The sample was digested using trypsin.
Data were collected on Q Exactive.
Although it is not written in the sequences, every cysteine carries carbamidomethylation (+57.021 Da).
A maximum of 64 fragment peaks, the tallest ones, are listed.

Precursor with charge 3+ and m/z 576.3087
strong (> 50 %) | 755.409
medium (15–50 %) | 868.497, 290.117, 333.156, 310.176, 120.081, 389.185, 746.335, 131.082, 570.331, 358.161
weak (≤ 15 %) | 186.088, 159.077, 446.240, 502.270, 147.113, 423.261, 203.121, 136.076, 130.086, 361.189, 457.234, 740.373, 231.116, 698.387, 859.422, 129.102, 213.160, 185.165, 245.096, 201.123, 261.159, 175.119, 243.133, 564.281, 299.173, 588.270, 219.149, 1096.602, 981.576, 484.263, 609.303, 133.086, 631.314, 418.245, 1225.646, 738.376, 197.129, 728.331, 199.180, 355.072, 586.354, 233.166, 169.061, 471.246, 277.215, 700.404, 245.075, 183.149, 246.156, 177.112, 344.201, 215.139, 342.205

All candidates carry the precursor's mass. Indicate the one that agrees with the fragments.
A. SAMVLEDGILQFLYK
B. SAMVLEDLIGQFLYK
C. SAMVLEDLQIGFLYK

B (SAMVLEDLIGQFLYK). Matches among the b and y ions: 14 for A, 17 for B and 15 for C.

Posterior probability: 99%
Peak labels: 120.081 -> Imm-F, 129.102 -> y1-H2O, 130.086 -> y1-NH3, 131.082 -> a2, 136.076 -> Imm-Y, 147.113 -> y1, 159.077 -> b2, 185.165 -> int(VL-CO), 186.088 -> int(GQ), 203.121 -> int(MV-CO), 213.160 -> int(VL), 215.139 -> int(LE-CO), 231.116 -> int(MV), 233.166 -> int(FL-CO), 243.133 -> int(LE), 245.075 -> int(ED), 261.159 -> int(FL), 290.117 -> b3, 299.173 -> int(IGQ), 310.176 -> y2, 333.156 -> int(GQF), 342.205 -> int(VLE), 344.201 -> int(MVL), 358.161 -> int(LED), 361.189 -> a4, 389.185 -> b4, 423.261 -> y3, 446.240 -> int(IGQF), 457.234 -> int(VLED), 471.246 -> int(LEDL), 484.263 -> b5-H2O, 502.270 -> b5, 570.331 -> y4, 631.314 -> b6, 698.387 -> y5, 728.331 -> b7-H2O, 738.376 -> y6-NH3, 746.335 -> b7, 755.409 -> y6, 859.422 -> b8, 868.497 -> y7, 981.576 -> y8, 1096.602 -> y9, 1225.646 -> y10